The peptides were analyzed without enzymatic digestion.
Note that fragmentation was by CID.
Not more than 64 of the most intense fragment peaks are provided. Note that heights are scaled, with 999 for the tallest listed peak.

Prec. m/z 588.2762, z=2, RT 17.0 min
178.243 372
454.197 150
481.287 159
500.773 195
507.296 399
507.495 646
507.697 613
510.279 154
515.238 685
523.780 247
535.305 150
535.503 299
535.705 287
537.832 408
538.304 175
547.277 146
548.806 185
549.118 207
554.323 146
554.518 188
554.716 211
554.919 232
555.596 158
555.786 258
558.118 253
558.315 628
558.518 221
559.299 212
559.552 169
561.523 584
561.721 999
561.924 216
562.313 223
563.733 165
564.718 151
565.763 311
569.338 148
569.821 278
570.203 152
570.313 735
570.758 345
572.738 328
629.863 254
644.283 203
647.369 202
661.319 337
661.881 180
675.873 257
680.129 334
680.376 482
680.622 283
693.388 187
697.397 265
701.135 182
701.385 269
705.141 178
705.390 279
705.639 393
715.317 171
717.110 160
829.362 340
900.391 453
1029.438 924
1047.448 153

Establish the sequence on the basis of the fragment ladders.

Precursor (2+) at m/z 588.2762: neutral mass 1174.538 Da.

b-ion ladder, read starting at the N-terminus, from a single proton (1.007):
b ion 515.238: +514.231 = unidentified residues
b ion 644.283: +129.045 = E
b ion 715.317: +71.034 = A
b ion 829.362: +114.045 = N
b ion 900.391: +71.029 = A
b ion 1029.438: +129.047 = E
Between the last b ion and the whole peptide (MH+ - H2O): 128.10 = K

Sequence with mass gaps: [gap 514.231]EANAEK.

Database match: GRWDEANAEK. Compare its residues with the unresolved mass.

GRWD accounts for the 514.231 gap (calc. 514.229).
Peptide mass: 1174.537 Da (calculated).

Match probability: 99%
Fragment ions:
1029.438	b9
515.238	b4
900.391	b8
829.362	b7
661.319	y6
644.283	b5
715.317	b6